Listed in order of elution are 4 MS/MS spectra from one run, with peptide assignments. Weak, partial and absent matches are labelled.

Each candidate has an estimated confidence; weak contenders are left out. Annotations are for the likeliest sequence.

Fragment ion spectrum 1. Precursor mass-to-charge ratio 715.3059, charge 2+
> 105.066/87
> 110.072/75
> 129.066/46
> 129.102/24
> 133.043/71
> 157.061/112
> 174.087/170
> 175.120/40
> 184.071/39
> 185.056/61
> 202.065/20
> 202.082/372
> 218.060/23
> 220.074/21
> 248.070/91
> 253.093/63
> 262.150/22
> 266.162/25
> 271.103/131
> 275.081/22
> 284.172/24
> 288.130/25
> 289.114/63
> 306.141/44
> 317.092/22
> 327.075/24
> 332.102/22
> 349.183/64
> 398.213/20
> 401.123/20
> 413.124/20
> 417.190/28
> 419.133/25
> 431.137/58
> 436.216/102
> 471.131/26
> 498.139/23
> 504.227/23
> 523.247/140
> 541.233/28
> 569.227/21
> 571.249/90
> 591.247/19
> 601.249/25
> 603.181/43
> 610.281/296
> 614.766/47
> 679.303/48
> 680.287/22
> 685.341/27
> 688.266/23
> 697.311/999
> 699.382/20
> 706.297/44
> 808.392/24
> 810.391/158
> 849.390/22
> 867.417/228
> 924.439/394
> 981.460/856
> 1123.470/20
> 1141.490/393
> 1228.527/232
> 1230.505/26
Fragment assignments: {"y1": 175.120, "y2": 262.150, "y3": 349.183, "y4": 436.216, "y5": 523.247, "y6": 610.281, "y7": 697.311, "y8": 810.391, "y9": 867.417, "y10": 924.439, "y11": 981.460, "y12": 1141.490, "y12++": 571.249, "y13": 1228.527, "y13++": 614.766, "b2": 202.082, "b3": 289.114, "y7-H2O": 679.303, "y7-NH3": 680.287, "b2-H2O": 184.071, "b2-NH3": 185.056, "b3-H2O": 271.103, "b4-H2O": 431.137, "b7-NH3": 603.181, "a2": 174.087, "parent-H2O++": 706.297, "int C[+57.0215]G": 218.060, "int SC[+57.0215]-CO": 220.074, "int SC[+57.0215]": 248.070, "int C[+57.0215]GG": 275.081, "int C[+57.0215]GGG": 332.102, "imm C(cam)": 133.043}
Best hit: NSSC[+57.0215]GGGISSSSSSR
Posterior probability: 99%
Modified residues: carbamidomethylation on C4
Formula: C51H88N20O26S
Organism: Homo sapiens
Observed mass: 1428.597 Da
Order not shown by the fragments: N1-S2

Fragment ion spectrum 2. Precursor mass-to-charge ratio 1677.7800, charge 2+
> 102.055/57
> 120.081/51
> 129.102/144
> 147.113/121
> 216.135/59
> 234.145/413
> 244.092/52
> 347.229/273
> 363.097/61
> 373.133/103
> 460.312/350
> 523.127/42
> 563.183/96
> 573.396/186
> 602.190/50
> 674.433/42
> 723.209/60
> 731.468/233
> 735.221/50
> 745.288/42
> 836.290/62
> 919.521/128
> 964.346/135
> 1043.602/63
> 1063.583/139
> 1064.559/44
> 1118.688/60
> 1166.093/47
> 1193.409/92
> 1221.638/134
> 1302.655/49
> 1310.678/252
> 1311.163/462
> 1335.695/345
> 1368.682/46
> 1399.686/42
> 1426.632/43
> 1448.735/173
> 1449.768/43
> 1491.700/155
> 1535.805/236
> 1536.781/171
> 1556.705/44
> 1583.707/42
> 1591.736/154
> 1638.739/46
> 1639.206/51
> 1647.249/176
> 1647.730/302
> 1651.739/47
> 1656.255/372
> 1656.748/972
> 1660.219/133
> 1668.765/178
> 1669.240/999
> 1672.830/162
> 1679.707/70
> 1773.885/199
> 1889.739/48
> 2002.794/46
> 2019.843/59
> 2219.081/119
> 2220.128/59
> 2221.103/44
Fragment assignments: {"y1": 147.113, "y2": 234.145, "y3": 347.229, "y4": 460.312, "y5": 573.396, "y6": 674.433, "y7": 731.468, "y9": 919.521, "y11": 1063.583, "y13": 1221.638, "y15": 1335.695, "y17": 1535.805, "y19": 1773.885, "y26++": 1310.678, "y29++": 1491.700, "y31++": 1591.736, "b2": 244.092, "b3": 373.133, "b6": 735.221, "b10": 1193.409, "b17": 2019.843, "y1-H2O": 129.102, "y2-H2O": 216.135, "b5-H2O": 602.190, "b16-NH3": 1889.739, "b17-NH3": 2002.794, "parent-H2O++": 1668.765, "parent-NH3++": 1669.240, "int SC[+57.0215]D": 363.097, "int SC[+57.0215]DC[+57.0215]": 523.127, "imm E": 102.055, "imm F": 120.081}
Best hit: [+43.0058]-EAESC[+57.0215]DC[+57.0215]LQGFQLTHSLGGGTGSGMGTLLLSK
Posterior probability: 50%
Could also be: [+43.0058]-EAESC[+57.0215]DC[+57.0215]LQGFQLTHSLGGGTGSGMGTLLISK (50%)
Observed mass: 3353.545 Da

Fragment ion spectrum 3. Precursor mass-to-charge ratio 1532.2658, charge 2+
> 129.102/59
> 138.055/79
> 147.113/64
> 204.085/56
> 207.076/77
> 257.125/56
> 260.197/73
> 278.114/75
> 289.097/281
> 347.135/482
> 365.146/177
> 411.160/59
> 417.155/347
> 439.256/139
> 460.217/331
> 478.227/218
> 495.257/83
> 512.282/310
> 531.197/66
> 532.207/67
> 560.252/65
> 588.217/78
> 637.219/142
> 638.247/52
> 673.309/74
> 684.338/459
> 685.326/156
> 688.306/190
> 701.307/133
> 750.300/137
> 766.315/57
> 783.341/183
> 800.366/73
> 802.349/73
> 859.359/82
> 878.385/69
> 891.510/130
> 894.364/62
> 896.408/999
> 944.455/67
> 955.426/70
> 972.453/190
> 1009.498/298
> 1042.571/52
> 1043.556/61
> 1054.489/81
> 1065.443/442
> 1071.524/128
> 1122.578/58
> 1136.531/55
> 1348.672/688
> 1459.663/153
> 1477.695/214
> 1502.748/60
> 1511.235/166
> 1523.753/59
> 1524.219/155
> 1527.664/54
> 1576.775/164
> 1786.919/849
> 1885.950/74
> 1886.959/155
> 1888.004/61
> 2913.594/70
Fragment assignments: {"y1": 147.113, "y2": 260.197, "y4": 512.282, "y6": 684.338, "y8": 896.408, "y9": 1009.498, "y10": 1122.578, "y12": 1348.672, "y13": 1477.695, "y14": 1576.775, "y16": 1786.919, "b1": 207.076, "b2": 278.114, "b3": 365.146, "b4": 478.227, "b6": 766.315, "b7": 894.364, "b9": 1065.443, "y1-H2O": 129.102, "y4-NH3": 495.257, "y8-H2O": 878.385, "b3-H2O": 347.135, "b4-H2O": 460.217, "parent-NH3++": 1523.753, "int QQ": 257.125, "int C[+57.0215]Q": 289.097, "int C[+57.0215]QQ": 417.155, "int PIVE": 439.256, "int C[+57.0215]QQN": 531.197, "int PDGDHD": 637.219}
Best hit: [+43.0058]-YASIC[+57.0215]QQNGIVPIVEPEILPDGDHDLK
Posterior probability: 99%
Modified residues: carbamylation on the N-terminus and carbamidomethylation on C5
Formula: C134H211N35O45S
Observed mass: 3062.517 Da
Order not shown by the fragments: C5-Q6, N8-G9, I10-V11, P12-I13, P16-E17, P20-D21, G22-D23, H24-D25

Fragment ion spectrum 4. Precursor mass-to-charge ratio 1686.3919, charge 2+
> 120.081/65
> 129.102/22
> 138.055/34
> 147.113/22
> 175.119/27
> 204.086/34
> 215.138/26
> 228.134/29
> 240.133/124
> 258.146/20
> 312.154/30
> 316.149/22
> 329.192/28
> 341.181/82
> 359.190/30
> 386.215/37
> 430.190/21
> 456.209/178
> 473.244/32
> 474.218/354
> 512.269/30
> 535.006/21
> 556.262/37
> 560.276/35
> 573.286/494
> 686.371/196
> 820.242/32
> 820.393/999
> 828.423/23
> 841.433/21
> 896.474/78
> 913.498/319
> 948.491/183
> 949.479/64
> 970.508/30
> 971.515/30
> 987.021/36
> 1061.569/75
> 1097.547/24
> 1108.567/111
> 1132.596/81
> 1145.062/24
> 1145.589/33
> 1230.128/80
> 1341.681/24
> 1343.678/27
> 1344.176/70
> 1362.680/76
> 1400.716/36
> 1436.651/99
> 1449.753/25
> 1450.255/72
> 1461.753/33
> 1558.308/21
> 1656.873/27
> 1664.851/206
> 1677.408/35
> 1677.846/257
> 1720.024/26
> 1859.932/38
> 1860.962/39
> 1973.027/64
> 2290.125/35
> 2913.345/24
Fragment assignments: {"y1": 175.119, "y3": 329.192, "y4": 386.215, "y5": 473.244, "y6": 560.276, "y8": 820.393, "y9": 948.491, "y10": 1061.569, "y11": 1132.596, "y13": 1362.680, "y14": 1461.753, "y18": 1859.932, "y19": 1973.027, "y19++": 987.021, "y23++": 1145.062, "y25++": 1230.128, "y27++": 1343.678, "y29++": 1449.753, "b2": 258.146, "b3": 359.190, "b4": 474.218, "b5": 573.286, "b6": 686.371, "b8": 913.498, "b9": 970.508, "b28++": 1450.255, "b2-H2O": 240.133, "b3-H2O": 341.181, "b4-H2O": 456.209, "b8-NH3": 896.474, "parent-NH3++": 1677.846, "int IT": 215.138, "int IN": 228.134, "int TDV": 316.149, "b9 isotope": 971.515, "y27++ isotope": 1344.176}
Best hit: [+43.0058]-TITDVINIGIGGSDLGPLMVTEALKPYSSGGPR
Posterior probability: 99%
Modified residues: carbamylation on the N-terminus
Formula: C147H243N39O49S
Organism: Homo sapiens
Observed mass: 3370.769 Da
Order not shown by the fragments: T1-I2, N7-I8, G11-D14, G16-M19, T21-E22, P26-Y27, G31-P32

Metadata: The biological source of the sample is Homo sapiens. The peptides come from proteins digested with trypsin. For these spectra the fragmentation method was HCD.